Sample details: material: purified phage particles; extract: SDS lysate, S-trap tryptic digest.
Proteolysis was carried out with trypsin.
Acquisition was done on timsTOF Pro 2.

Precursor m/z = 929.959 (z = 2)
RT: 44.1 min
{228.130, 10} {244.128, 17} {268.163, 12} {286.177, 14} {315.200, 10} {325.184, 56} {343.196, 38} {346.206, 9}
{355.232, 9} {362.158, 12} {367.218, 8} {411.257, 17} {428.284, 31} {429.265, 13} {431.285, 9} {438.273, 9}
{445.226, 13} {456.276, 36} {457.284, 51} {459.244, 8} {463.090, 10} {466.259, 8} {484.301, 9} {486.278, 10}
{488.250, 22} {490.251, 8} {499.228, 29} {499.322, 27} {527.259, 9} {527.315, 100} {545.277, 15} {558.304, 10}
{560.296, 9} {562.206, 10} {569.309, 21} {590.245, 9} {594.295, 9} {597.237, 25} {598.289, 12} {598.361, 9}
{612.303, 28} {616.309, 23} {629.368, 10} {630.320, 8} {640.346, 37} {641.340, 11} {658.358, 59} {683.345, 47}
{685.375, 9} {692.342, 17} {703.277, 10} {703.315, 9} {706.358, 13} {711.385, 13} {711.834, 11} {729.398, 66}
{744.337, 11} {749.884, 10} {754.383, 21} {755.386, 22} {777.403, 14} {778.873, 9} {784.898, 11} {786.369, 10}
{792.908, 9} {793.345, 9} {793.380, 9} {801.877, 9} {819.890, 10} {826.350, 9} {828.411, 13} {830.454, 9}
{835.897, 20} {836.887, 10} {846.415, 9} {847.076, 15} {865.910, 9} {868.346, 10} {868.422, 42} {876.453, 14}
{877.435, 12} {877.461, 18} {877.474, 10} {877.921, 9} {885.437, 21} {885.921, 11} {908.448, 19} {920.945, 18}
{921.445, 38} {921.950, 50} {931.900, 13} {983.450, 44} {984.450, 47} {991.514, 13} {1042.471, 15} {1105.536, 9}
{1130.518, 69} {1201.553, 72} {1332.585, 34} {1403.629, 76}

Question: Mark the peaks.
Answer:
* 527.315 = b6
* 1403.629 = y14
* 1201.553 = y12
* 1130.518 = y11
* 729.398 = b8
* 658.358 = b7
* 325.184 = b4-H2O
* 921.950 = precursor-NH3++ iso1
* 683.345 = y7
* 984.450 = y10 iso1
* 983.450 = y10
* 868.422 = y9
* 921.445 = precursor-NH3++
* 343.196 = b4
* 640.346 = b7-H2O
* 456.276 = b5
* 1332.585 = y13
* 428.284 = a5
* 499.228 = y5
* 612.303 = y6
* 499.322 = a6
* 885.437 = b18++
* 754.383 = y8
* 835.897 = y17-H2O++
* 920.945 = precursor-H2O++
* 244.128 = internal ATA
* 286.177 = internal TAI
* 876.453 = b9
* 828.411 = b17++
* 711.385 = b8-H2O
* 268.163 = internal TAI-H2O
* 315.200 = a4
* 819.890 = b17-NH3++
* 438.273 = b5-H2O
* 1105.536 = b11
* 594.295 = y6-H2O

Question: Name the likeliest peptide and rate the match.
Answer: VATAIAMAFDNAALHGTNA
Reliability: firm

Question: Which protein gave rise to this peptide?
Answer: Major capsid protein (14, Q9B0A7), residues 117 to 135.

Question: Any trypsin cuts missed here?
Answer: None present.

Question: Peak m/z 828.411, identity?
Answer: The annotation at m/z 828.411 is b17++, which stands for the first 17 residues (VATAIAMAFDNAALHGT), charge 2+.